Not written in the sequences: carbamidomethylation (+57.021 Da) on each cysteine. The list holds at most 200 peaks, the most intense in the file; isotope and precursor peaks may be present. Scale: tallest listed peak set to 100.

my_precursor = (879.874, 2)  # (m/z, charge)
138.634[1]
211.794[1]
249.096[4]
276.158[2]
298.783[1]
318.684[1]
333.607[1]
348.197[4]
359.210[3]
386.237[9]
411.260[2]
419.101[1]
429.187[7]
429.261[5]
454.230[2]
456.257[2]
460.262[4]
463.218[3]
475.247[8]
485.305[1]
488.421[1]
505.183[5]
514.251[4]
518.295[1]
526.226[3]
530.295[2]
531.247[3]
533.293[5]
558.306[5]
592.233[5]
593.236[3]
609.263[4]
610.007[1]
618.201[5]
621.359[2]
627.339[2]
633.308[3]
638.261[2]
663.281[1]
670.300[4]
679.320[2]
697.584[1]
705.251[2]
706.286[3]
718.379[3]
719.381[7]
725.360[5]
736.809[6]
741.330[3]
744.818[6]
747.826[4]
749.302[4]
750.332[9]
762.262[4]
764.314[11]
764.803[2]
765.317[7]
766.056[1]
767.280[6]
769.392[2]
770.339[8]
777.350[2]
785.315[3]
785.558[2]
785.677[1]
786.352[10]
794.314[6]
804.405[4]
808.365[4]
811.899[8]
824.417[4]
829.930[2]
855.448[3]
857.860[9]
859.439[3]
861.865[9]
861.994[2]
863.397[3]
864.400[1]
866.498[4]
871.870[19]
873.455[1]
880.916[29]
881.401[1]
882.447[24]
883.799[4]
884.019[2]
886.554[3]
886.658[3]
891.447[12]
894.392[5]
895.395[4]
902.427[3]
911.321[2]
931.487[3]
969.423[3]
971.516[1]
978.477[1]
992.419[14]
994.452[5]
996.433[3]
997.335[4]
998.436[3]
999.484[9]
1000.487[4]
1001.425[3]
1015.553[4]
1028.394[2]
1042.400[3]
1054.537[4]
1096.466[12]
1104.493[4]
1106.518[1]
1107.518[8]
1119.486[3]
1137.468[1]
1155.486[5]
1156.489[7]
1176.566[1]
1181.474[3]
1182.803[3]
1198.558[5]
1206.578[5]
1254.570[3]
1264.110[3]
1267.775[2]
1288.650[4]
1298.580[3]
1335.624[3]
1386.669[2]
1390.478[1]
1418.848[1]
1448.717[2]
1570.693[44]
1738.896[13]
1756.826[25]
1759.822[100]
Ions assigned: [(1570.693, "y(14)"), (992.419, "y(9)"), (1096.466, "b(10)"), (764.314, "y(7)"), (765.317, "y(7) M+1"), (1156.489, "y(10) M+1"), (1155.486, "y(10)"), (505.183, "b(5)"), (592.233, "y(5)"), (749.302, "b(7)-18"), (593.236, "y(5) M+1"), (1254.570, "b(12)"), (863.397, "y(8)"), (663.281, "y(6)"), (1137.468, "y(10)-18"), (864.400, "y(8) M+1")]
Best match: GMVGCVYEVTASDYAH (very high, 99%)
Formula: C75H111N19O26S2; Calculated mass: 1757.7389 Da; Bond coverage: 9 of 15; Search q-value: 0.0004; From protein: gamma-glutamylcyclotransferase (PDIGIT_LOCUS14912, A0A9W4UV40); Location: 189-204; Species: Periconia digitata; Neutral mass: 1757.733 Da; Cleavage: one end was not made by the enzyme; Residues whose order the peaks leave open: G1-M2, V3-C5, D13-H16

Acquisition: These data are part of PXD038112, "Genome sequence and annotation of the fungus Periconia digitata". The sample is from Periconia digitata. Conditions of this sample: strain: Y3 (CNCM I-4278); material: mycelium. Proteins were cut into peptides with trypsin. MS/MS acquired on timsTOF Pro.